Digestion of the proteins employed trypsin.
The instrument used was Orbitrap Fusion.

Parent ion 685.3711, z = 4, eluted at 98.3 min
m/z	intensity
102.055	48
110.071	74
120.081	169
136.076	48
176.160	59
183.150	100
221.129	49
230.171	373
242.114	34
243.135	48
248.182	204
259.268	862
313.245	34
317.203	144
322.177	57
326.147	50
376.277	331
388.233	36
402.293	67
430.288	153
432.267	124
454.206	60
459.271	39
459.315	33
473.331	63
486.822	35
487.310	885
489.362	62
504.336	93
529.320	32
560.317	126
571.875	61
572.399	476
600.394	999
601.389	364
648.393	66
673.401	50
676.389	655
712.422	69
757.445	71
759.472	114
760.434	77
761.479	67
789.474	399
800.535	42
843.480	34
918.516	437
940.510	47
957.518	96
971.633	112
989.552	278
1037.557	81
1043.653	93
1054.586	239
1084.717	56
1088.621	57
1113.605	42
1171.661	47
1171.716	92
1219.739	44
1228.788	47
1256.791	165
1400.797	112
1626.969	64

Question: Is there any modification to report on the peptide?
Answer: Yes: a TMT 6/10/11-plex tag on the N-terminus and a TMT 6/10/11-plex tag on K21.

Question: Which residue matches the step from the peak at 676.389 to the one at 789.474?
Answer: Delta = 113.085; match: leucine or isoleucine (L/I) (residue mass 113.084).

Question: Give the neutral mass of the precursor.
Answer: Evaluating 4 × (m/z − 1.00728) gives 2737.455 Da.

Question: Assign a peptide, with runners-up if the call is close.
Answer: [TMT6plex]-TTPFIEAVTFFNSPGGNQPQK[TMT6plex]
Match confidence: 99%

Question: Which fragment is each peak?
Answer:
* 102.055 = imm(E)
* 120.081 = imm(F)
* 230.171 = intact tag
* 242.114 = int(SPG)
* 243.135 = int(IE)
* 326.147 = int(PGGN)
* 376.277 = y1
* 432.267 = b2
* 454.206 = int(PGGNQ)
* 487.310 = y2-NH3
* 504.336 = y2
* 529.320 = b3
* 601.389 = y3
* 648.393 = a4
* 676.389 = b4
* 712.422 = y4-NH3
* 761.479 = a5
* 789.474 = b5
* 918.516 = b6
* 940.510 = y7-NH3
* 989.552 = b7
* 1037.557 = y8-NH3
* 1054.586 = y8
* 1088.621 = b8
* 1171.661 = b9-H2O